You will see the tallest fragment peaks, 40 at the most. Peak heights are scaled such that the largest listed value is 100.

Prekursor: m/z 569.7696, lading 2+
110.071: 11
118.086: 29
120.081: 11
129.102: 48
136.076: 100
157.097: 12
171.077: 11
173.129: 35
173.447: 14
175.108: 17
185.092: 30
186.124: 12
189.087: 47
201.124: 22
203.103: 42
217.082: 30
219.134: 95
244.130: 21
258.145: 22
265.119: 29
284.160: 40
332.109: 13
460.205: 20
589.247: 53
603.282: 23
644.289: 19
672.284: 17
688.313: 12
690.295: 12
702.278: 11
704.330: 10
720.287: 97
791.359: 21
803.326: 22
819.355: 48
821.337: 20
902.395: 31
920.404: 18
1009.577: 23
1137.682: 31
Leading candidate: SEDKEMVTTV
ID confidence: firm, 99%
Modifications: none | Matched intensity: 57% | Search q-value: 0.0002 | From protein: Rap guanine nucleotide exchange factor 1 (RAPGEF1, Q13905) | Taxon: Homo sapiens | Precursor neutral mass: 1137.525 Da | Residues whose order the peaks leave open: S1-E2
Fragment assignments:
| m/z | ion |
|---|---|
| 118.086 | y1 |
| 175.108 | internal TT-CO |
| 185.092 | internal TT-H2O |
| 189.087 | a2 |
| 201.124 | y2-H2O |
| 203.103 | internal TT |
| 217.082 | b2 |
| 219.134 | y2 |
| 244.130 | internal DK |
| 258.145 | internal KE |
| 332.109 | b3 |
| 460.205 | b4 |
| 589.247 | b5 |
| 702.278 | b6-H2O |
| 720.287 | b6 |
| 791.359 | a7 |
| 819.355 | b7 |
| 902.395 | b8-H2O |
| 920.404 | b8 |

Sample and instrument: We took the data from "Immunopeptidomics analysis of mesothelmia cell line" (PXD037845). Source organism: Homo sapiens. Measurement was carried out with no protease digestion. The mass spectrometer used for acquisition was Orbitrap Fusion.